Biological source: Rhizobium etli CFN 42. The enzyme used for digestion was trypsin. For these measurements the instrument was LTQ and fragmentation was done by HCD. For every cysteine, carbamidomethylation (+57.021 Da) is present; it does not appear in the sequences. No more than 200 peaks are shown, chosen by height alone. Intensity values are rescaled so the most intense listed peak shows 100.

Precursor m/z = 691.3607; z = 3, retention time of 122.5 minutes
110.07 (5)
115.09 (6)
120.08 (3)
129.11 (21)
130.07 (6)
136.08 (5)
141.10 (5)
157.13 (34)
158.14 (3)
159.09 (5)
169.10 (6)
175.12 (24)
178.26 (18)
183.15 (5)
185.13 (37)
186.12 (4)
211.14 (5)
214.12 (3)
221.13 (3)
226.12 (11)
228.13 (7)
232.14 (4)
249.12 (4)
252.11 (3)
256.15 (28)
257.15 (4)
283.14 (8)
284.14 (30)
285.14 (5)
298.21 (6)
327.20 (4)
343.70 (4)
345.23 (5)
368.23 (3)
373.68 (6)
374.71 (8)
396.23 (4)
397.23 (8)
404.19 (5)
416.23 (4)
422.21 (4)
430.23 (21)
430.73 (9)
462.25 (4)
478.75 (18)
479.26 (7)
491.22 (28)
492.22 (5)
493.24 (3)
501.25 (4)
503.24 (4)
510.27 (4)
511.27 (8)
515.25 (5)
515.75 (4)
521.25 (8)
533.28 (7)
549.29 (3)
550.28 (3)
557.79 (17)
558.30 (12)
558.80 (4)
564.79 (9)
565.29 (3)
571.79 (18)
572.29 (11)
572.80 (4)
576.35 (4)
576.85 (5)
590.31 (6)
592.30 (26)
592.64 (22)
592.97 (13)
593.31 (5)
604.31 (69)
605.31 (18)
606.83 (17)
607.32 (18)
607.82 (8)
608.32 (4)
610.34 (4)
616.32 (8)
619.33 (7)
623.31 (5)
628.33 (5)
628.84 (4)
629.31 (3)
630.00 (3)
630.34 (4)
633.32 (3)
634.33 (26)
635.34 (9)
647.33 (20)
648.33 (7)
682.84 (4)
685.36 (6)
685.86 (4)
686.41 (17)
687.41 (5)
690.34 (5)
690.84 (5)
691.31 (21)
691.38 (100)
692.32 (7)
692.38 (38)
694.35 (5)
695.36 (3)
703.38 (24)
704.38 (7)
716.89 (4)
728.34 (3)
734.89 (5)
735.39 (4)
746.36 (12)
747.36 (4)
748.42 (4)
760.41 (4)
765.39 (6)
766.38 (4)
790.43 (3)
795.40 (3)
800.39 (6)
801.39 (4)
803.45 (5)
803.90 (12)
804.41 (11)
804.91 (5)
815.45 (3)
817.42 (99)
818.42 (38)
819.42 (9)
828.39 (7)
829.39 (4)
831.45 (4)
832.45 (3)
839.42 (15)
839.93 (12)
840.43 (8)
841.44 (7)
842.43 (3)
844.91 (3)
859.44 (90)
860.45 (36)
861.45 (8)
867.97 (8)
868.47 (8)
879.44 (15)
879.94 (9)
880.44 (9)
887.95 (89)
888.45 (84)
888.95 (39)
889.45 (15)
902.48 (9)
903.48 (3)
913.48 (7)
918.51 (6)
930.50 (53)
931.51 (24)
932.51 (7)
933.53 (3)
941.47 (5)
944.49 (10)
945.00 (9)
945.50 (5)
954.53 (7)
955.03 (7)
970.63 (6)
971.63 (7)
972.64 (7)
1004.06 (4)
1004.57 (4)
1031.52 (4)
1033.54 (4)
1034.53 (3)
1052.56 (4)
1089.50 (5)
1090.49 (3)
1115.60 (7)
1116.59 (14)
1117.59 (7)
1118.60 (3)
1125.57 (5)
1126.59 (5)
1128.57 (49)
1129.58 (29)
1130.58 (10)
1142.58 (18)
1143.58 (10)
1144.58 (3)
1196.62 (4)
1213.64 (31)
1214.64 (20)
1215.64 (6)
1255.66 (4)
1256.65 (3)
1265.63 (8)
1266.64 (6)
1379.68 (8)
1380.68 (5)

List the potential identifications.
  LPGGHATPQPWINVISNDR, 99%

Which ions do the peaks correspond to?
175.12 [y1+], 404.19 [y3+], 491.22 [y4+], 604.31 [y5+], 703.38 [y6+], 817.42 [y7+], 930.50 [y8+], 1116.59 [y9+], 1213.64 [y10+], 607.32 [y10++], 211.14 [b2+], 462.25 [b5+], 533.28 [b6+], 634.33 [b7+], 859.44 [b9+], 430.23 [b9++], 478.75 [b10++], 1142.58 [b11+], 571.79 [b11++], 1255.66 [b12+], 628.33 [b12++], 685.36 [b13++], 734.89 [b14++], 800.39 [y7-NH3+], 913.48 [y8-NH3+], 550.28 [y9-NH3++], 1196.62 [y10-NH3+], 616.32 [b7-H2O+], 619.33 [b12-H2O++], 183.15 [a2+], 831.45 [a9+], 186.12 [int. NV-CO], 214.12 [int. NV], 226.12 [int. PQ], 228.13 [int. IN], 252.11 [int. GGH], 256.15 [int. PW-CO], 284.14 [int. PW], 327.20 [int. INV], 397.23 [int. PWI], 511.27 [int. PWIN], 521.25 [int. PGGHAT], 610.34 [int. PWINV], 110.07 [immonium H], 159.09 [immonium W], 257.15 [int. PW-CO M+1], 285.14 [int. PW M+1], 430.73 [b9++ M+1], 479.26 [b10++ M+1], 492.22 [y4+ M+1], 572.29 [b11++ M+1], 572.80 [b11++ M+2], 605.31 [y5+ M+1], 607.82 [y10++ M+1], 608.32 [y10++ M+2], 628.84 [b12++ M+1], 635.34 [b7+ M+1], 685.86 [b13++ M+1], 704.38 [y6+ M+1], 735.39 [b14++ M+1], 801.39 [y7-NH3+ M+1], 818.42 [y7+ M+1], 819.42 [y7+ M+2], 832.45 [a9+ M+1], 860.45 [b9+ M+1], 861.45 [b9+ M+2], 931.51 [y8+ M+1], 932.51 [y8+ M+2], 1117.59 [y9+ M+1], 1118.60 [y9+ M+2], 1143.58 [b11+ M+1], 1144.58 [b11+ M+2], 1214.64 [y10+ M+1], 1215.64 [y10+ M+2], 1256.65 [b12+ M+1]
Another precursor seems to contribute: AIIPANINHPESEPMIIGR (3+, m/z 691.37): 185.13 [b2+], 232.14 [y2+], 298.21 [b3+], 345.23 [y3+], 686.41 [y6+], 815.45 [y7+], 902.48 [y8+], 1031.52 [y9+], 1128.57 [y10+], 1265.63 [y11+], 1379.68 [y12+]